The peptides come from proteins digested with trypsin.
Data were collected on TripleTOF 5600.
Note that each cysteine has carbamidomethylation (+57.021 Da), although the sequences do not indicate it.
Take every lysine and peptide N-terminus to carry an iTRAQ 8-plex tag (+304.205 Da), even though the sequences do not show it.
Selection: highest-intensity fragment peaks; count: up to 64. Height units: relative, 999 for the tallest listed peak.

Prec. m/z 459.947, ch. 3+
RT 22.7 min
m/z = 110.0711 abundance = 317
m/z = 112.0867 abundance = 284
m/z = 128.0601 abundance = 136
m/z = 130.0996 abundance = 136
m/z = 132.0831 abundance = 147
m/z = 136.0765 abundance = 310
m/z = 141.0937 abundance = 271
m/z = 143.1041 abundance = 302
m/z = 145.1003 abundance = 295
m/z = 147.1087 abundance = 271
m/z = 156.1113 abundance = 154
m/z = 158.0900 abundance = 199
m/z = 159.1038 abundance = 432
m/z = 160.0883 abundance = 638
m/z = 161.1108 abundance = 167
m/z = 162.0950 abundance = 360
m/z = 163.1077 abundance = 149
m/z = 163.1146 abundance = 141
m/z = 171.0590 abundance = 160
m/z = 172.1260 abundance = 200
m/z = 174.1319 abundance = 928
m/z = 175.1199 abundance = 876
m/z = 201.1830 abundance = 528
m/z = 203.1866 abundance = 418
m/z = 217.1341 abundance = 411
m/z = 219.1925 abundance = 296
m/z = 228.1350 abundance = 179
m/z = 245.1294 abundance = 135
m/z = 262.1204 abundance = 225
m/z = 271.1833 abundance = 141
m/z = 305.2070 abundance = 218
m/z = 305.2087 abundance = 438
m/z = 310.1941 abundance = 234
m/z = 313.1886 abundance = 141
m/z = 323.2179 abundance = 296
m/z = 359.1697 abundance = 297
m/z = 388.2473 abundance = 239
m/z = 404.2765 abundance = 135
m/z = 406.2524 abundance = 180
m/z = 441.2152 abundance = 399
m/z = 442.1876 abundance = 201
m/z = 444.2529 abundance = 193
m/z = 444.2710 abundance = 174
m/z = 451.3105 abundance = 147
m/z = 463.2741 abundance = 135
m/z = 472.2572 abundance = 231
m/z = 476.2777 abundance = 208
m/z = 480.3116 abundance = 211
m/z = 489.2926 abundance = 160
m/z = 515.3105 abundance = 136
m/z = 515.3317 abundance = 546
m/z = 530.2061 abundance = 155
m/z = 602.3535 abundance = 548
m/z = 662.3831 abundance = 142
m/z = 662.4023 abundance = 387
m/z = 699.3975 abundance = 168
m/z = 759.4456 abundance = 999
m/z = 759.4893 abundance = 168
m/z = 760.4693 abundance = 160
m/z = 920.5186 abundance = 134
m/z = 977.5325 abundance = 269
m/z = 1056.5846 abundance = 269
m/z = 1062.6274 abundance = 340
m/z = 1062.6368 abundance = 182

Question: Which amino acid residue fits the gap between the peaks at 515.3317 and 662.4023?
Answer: It works out to 147.0706, which fits phenylalanine (F) (residue mass 147.0684).

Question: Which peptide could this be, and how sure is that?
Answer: TGRPFGGLIR (prob. 99%)

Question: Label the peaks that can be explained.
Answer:
759.4456,y7
175.1199,y1
602.3535,b9++
515.3317,y5
305.2087,tag ion
662.4023,y6
359.1697,int. PFGG
112.0867,imm(R-NH3)
977.5325,b7
310.1941,b3++
158.0900,y1-NH3
406.2524,b1
699.3975,b4-NH3
463.2741,b2
920.5186,b6

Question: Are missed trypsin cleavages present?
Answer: No site was missed.

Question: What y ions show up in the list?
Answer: y1, y5, y6 and y7.

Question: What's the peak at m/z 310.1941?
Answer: m/z 310.1941 = b3++; the first 3 residues (TGR), charge 2+.